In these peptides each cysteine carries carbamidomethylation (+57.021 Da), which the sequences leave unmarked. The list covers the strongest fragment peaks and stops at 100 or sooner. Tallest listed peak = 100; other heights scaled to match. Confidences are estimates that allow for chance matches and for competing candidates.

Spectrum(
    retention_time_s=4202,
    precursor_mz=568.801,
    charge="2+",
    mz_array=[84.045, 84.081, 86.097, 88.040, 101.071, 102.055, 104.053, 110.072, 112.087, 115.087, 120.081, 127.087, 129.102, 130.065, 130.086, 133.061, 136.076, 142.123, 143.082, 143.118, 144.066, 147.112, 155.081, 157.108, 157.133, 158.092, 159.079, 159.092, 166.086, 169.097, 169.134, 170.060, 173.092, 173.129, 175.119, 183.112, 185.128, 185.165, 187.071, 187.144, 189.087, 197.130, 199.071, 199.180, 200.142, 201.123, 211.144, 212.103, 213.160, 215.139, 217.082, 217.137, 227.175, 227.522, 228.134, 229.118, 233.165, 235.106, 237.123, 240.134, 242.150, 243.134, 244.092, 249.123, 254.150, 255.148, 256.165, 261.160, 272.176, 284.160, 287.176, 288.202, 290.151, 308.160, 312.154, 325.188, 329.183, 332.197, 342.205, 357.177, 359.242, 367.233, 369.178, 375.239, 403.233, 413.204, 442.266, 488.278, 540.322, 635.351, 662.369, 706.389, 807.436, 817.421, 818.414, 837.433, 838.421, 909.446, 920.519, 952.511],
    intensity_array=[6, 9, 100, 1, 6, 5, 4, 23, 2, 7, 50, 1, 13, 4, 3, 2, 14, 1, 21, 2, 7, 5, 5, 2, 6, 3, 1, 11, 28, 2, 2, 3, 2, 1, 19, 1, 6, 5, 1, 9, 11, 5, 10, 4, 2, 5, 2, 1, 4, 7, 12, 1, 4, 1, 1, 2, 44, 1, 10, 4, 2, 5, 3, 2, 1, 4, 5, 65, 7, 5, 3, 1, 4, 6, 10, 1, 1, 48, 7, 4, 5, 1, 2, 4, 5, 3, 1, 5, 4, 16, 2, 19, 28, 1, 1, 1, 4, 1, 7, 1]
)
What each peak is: 175.119 (y_1 +R), 288.202 (y_2 +L), 359.242 (y_3 +A), 488.278 (y_4 +E), 635.351 (y_5 +F), 706.389 (y_6 +A), 807.436 (y_7 +T), 920.519 (y_8 +L), 217.082 (b_2 +DT), 157.108 (y_1-H2O), 158.092 (y_1-NH3), 199.071 (b_2-H2O), 312.154 (b_3-H2O), 413.204 (b_4-H2O), 88.040 (a_1), 189.087 (a_2), 84.045 (imm(E-H2O)), 86.097 (imm(L/I)), 102.055 (imm(E)), 112.087 (imm(R-NH3)), 120.081 (imm(F))
Candidates:
  DTLTAFEALR [0.50]
  DTITAFEALR [0.50]
Precursor neutral mass: 1135.587 Da

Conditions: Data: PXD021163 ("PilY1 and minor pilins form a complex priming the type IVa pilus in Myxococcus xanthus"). The biological material was derived from Myxococcus xanthus DK 1622. Experimental condition: strain: DK1622 derivative. Cleavage enzyme: trypsin. MS instrument: Q Exactive.